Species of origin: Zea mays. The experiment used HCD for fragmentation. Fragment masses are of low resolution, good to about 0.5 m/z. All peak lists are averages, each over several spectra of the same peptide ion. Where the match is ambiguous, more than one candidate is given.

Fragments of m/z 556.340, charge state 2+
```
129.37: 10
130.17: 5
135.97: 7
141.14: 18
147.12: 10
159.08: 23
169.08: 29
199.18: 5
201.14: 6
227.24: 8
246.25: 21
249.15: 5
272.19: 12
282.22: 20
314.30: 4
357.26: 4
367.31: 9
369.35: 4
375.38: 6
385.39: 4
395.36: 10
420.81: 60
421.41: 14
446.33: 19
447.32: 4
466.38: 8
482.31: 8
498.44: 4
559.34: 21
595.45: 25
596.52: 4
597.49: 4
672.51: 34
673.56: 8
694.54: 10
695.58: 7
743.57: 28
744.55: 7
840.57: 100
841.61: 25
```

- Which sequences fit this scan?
  1) TGLPALIAEVK (0.99)

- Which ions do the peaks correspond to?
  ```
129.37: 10 [none]
130.17: 5 [none]
135.97: 7 [none]
141.14: 18 [b2-H2O]
147.12: 10 [y1]
159.08: 23 [b2]
169.08: 29 [none]
199.18: 5 [none]
201.14: 6 [none]
227.24: 8 [none]
246.25: 21 [y2]
249.15: 5 [none]
272.19: 12 [b3]
282.22: 20 [none]
314.30: 4 [none]
357.26: 4 [y3-H2O]
367.31: 9 [none]
369.35: 4 [b4]
375.38: 6 [y3]
385.39: 4 [none]
395.36: 10 [none]
420.81: 60 [y8++]
421.41: 14 [none]
446.33: 19 [y4]
447.32: 4 [y4 isotope]
466.38: 8 [none]
482.31: 8 [none]
498.44: 4 [none]
559.34: 21 [y5]
595.45: 25 [none]
596.52: 4 [none]
597.49: 4 [none]
672.51: 34 [y6]
673.56: 8 [y6 isotope]
694.54: 10 [none]
695.58: 7 [none]
743.57: 28 [y7]
744.55: 7 [y7 isotope]
840.57: 100 [y8]
841.61: 25 [y8 isotope]
```

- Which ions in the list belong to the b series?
  b2, b3 and b4.

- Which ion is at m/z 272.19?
  The signal at m/z 272.19 is annotated b3: the first 3 residues (TGL), charge 1+.

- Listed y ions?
  y1, y2, y3, y4, y5, y6, y7 and y8.

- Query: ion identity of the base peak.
  The peak at m/z 840.57 comes from y8, that is, the last 8 residues (PALIAEVK), charge 1+.